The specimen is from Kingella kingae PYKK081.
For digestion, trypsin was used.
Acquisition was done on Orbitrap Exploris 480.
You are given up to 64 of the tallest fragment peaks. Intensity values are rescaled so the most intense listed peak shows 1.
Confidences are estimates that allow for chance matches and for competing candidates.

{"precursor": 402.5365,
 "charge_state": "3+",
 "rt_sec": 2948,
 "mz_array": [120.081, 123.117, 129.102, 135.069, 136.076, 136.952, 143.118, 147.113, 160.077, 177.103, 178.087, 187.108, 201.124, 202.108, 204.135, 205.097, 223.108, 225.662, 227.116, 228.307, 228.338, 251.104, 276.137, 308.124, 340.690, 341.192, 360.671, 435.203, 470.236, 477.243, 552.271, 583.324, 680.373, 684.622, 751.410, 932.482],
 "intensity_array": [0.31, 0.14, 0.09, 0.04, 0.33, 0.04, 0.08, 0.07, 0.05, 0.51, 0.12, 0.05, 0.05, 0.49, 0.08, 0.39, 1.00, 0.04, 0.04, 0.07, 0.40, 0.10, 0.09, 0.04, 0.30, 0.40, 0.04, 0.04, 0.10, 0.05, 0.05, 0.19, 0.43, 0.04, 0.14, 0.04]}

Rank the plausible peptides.
SYGFAPLEHGK
Match probability: 0.99

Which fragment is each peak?
223.108 a2; 177.103 internal GF-CO; 680.373 y6; 341.192 y3; 205.097 internal GF; 136.076 imm Y; 120.081 imm F; 340.690 y6^2; 583.324 y5; 751.410 y7; 470.236 y4; 251.104 b2; 129.102 y1-H2O; 204.135 y2; 147.113 y1; 187.108 y2-NH3; 477.243 internal PLEH; 308.124 b3

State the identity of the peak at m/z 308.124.
Ion b3 is the peak at m/z 308.124: the first 3 residues (SYG), charge 1+.

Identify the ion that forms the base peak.
m/z 223.108 = a2; the first 2 residues (SY), charge 1+, minus CO.